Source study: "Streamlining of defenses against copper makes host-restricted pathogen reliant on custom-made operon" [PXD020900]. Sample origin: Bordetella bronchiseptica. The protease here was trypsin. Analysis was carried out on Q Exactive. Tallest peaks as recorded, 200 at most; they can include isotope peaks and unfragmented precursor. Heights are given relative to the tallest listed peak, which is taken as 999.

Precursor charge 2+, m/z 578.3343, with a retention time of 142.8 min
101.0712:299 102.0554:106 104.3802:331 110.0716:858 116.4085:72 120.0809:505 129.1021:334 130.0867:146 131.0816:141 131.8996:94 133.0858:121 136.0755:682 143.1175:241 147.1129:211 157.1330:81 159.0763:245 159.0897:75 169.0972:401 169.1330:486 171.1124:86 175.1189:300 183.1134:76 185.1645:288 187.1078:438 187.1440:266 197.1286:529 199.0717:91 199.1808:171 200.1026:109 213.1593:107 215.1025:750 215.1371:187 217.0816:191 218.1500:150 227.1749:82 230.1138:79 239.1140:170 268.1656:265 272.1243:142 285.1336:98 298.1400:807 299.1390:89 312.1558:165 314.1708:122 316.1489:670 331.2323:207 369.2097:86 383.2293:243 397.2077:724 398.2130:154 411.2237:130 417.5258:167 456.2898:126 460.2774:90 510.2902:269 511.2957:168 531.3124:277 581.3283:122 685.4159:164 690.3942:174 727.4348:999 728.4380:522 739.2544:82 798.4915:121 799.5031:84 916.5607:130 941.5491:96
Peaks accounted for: y1 = 147.1129, y2 = 218.1500, y3 = 331.2323, y4 = 460.2774, y5 = 531.3124, y7 = 727.4348, b2 = 215.1025, b3 = 316.1489, y1-H2O = 129.1021, y1-NH3 = 130.0867, b3-H2O = 298.1400, b4-H2O = 411.2237, a2 = 187.1078, int. PVA = 268.1656, int. AEI = 314.1708, int. PVAE = 397.2077, int. PVAEI = 510.2902, int. PVAEIA = 581.3283, immonium E = 102.0554, int. PVAE M+1 = 398.2130, int. PVAEI M+1 = 511.2957, y7 M+1 = 728.4380
Peptide: VDTLPVAEIAK, very high
Formula: C52H90N12O17
Theoretical neutral mass: 1154.6547 Da
Precursor mass error: -0.6 ppm
Order not shown by the fragments: V1-D2, P5-V6